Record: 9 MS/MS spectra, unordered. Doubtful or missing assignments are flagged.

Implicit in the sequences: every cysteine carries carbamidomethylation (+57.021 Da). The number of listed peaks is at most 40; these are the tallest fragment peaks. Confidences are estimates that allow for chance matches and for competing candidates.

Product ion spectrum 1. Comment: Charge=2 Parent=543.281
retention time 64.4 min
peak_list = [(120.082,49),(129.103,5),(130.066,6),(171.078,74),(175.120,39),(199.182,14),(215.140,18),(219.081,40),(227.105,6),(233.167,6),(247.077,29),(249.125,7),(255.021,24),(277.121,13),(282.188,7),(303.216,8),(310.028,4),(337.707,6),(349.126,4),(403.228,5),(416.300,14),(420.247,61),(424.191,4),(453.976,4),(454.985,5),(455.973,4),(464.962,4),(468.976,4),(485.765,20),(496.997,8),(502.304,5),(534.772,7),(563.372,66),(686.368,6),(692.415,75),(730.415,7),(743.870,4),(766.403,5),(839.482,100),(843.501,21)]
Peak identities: 175.120 y_1; 303.216 y_2; 416.300 y_3; 563.372 y_4; 282.188 y_4++; 692.415 y_5; 839.482 y_6; 420.247 y_6++; 485.765 y_7++; 247.077 b_2; 337.707 y_5-H2O++; 219.081 a_2; 534.772 p-NH3++; 249.125 internal FE-CO; 277.121 internal FE; 424.191 internal FEF; 120.082 imm F
Proposed sequence: N(deam)MFEFLKR
Chance of being right: 0.99

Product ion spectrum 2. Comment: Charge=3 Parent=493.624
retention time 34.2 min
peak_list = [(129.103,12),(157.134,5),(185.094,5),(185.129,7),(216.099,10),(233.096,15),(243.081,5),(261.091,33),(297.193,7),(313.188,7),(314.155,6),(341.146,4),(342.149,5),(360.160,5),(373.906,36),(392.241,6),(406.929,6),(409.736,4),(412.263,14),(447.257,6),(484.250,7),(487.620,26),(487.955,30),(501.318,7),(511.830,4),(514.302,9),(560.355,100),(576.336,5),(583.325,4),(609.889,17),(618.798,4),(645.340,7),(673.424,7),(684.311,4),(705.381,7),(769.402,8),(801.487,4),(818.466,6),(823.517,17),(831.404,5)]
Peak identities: 501.318 y_5; 823.517 y_8; 412.263 y_8++; 511.830 y_10++; 560.355 y_11++; 373.906 y_11+++; 609.889 y_12++; 406.929 y_12+++; 261.091 b_2; 360.160 b_3; 243.081 b_2-H2O; 342.149 b_3-H2O; 233.096 a_2; 487.620 p-H2O+++; 297.193 internal PAK; 487.955 p-H2O+++ isotope
Proposed sequence: EMVPAKPPKGLVGR
Chance of being right: 0.90

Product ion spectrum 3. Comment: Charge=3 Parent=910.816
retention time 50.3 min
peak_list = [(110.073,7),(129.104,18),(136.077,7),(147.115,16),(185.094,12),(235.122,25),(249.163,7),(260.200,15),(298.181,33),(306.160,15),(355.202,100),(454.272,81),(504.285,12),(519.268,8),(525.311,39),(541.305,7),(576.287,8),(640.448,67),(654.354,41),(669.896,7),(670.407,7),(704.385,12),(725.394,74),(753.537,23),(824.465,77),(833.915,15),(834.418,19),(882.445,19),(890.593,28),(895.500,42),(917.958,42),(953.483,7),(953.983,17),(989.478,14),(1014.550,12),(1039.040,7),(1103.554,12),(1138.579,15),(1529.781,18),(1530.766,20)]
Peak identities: 147.115 y_1; 260.200 y_2; 640.448 y_6; 753.537 y_7; 890.593 y_8; 669.896 y_12++; 519.268 b_4; 576.287 b_5; 704.385 b_6; 1014.550 b_9; 129.104 y_1-H2O; 249.163 a_2; 110.073 imm H; 136.077 imm Y
Proposed sequence: LYNQGKPVNFDDYGDIHIPAVILK with an M+1 precursor
Chance of being right: 0.80
Alternative assignments: LYNQGKPVN(deam)FDDYGDIHIPAVILK 0.05
The 1 Da shift has two readings: isotope or deamidation.

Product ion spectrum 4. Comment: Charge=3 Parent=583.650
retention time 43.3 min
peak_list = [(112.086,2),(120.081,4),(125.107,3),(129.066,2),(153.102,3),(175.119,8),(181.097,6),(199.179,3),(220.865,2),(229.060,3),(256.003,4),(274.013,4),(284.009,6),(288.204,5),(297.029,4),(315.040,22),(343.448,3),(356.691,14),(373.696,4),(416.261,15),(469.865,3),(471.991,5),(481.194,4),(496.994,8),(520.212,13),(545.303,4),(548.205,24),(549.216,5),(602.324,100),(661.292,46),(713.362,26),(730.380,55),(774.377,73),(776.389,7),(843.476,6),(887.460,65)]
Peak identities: 175.119 y_1; 288.204 y_2; 416.261 y_3; 545.303 y_4; 602.324 y_5; 730.380 y_6; 843.476 y_7; 713.362 y_6-NH3; 356.691 y_6-H2O++; 112.086 imm R-NH3
Proposed sequence: (carb)-VGDDHLLLLQGEQLR
Chance of being right: 0.99

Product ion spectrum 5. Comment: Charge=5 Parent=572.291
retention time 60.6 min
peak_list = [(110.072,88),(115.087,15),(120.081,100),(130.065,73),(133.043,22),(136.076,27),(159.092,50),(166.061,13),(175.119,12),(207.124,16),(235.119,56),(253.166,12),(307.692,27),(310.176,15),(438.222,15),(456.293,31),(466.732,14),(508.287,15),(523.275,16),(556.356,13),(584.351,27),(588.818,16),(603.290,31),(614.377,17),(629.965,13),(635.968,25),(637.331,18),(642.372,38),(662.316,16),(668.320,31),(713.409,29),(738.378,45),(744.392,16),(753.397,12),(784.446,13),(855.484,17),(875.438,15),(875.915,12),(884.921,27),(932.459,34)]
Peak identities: 175.119 y_1; 508.287 y_4; 637.331 y_5; 738.378 y_6; 875.438 y_7; 438.222 y_7++; 932.459 y_8; 466.732 y_8++; 523.275 y_9++; 603.290 y_10++; 884.921 y_15++; 635.968 y_16+++; 668.320 y_17+++; 456.293 b_4; 642.372 b_5; 713.409 b_6; 784.446 b_7; 855.484 b_8; 588.818 b_11++; 753.397 b_14++; 875.915 y_15-H2O++; 253.166 b_2-NH3; 744.392 b_14-H2O++; 614.377 a_5; 207.124 internal PH-CO; 235.119 internal PH; 110.072 imm H; 120.081 imm F; 133.043 imm C(cam); 159.092 imm W
Proposed sequence: IRVSWAAAPHSIESFCLGHTEFVSR
Chance of being right: 0.99

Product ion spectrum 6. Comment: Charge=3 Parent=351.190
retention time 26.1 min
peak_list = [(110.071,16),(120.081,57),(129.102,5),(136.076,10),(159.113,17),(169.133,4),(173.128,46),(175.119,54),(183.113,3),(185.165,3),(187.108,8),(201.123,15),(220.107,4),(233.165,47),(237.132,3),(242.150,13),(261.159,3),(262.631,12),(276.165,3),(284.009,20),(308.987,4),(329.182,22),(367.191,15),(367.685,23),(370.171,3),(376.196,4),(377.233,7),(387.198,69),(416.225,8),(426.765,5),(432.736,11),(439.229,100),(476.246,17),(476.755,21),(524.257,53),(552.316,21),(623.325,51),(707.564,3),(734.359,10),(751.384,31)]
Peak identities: 175.119 y_1; 387.198 y_3; 524.257 y_4; 262.631 y_4++; 623.325 y_5; 751.384 y_6; 376.196 y_6++; 432.736 y_7++; 187.108 b_2; 370.171 y_3-NH3; 734.359 y_6-NH3; 367.191 y_6-H2O++; 367.685 y_6-NH3++; 159.113 a_2; 173.128 internal SL-CO; 183.113 internal SL-H2O; 201.123 internal SL; 237.132 internal VH; 242.150 internal LQ; 329.182 internal SLQ; 110.071 imm H
Proposed sequence: VSLQVHPDR with an M+1 precursor
Chance of being right: 0.90

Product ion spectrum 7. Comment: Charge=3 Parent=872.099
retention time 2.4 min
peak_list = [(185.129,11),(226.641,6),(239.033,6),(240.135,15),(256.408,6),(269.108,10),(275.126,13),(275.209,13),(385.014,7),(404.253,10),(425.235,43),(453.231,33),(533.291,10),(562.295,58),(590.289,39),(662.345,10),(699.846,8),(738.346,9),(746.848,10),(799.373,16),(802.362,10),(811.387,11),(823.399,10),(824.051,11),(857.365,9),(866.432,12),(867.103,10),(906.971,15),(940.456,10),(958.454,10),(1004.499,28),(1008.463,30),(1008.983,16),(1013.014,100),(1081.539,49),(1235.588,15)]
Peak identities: 275.209 y_2; 404.253 y_3; 533.291 y_4; 662.345 y_5; 906.971 y_16++; 1013.014 y_18++; 1081.539 y_19++; 185.129 b_2; 453.231 b_4; 590.289 b_5; 802.362 b_7; 799.373 b_15++; 1004.499 y_18-NH3++; 940.456 b_8-H2O; 425.235 a_4; 562.295 a_5; 866.432 p-NH3+++; 269.108 internal MH; 275.126 internal HH
Proposed sequence: ALMHHPDRHSGASAEVQKEEEKK
Chance of being right: 0.90

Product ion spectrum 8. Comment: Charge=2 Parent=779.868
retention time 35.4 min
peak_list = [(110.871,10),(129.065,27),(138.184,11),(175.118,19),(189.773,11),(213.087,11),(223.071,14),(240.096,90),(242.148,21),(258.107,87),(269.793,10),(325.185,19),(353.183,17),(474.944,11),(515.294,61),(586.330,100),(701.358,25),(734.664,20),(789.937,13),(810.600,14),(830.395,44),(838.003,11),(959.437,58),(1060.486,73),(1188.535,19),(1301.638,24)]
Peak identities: 175.118 y_1; 515.294 y_5; 586.330 y_6; 701.358 y_7; 830.395 y_8; 959.437 y_9; 1060.486 y_10; 1188.535 y_11; 1301.638 y_12; 258.107 b_2; 240.096 b_2-H2O; 353.183 b_3-H2O; 242.148 internal QL
Proposed sequence: EQLQTEQ(deam)DAPAATR
Chance of being right: 0.99

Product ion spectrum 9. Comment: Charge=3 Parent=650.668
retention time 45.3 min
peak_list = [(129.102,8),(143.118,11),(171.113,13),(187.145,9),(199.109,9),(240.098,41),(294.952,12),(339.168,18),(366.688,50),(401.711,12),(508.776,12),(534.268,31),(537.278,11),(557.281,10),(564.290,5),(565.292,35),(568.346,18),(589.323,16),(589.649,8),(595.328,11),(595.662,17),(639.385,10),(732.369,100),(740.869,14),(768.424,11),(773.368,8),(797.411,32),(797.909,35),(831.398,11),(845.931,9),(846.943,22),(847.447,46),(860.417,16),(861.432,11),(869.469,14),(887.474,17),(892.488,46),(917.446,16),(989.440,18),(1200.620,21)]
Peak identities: 534.268 y_4; 732.369 y_6; 366.688 y_6++; 917.446 y_9; 740.869 y_14++; 797.411 y_15++; 846.943 y_16++; 240.098 b_2-H2O; 339.168 b_3-H2O; 887.474 b_8-H2O; 537.278 b_10-NH3++; 565.292 b_11-H2O++; 1200.620 b_12-H2O; 143.118 internal LG-CO; 171.113 internal LG; 199.109 internal PT; 797.909 y_15++ isotope
Proposed sequence: (ac)-TNVLGHLQQGGAPTPFDR
Chance of being right: 0.90

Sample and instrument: Sample: Homo sapiens. Cleaved with trypsin. Spectra were acquired by HCD fragmentation.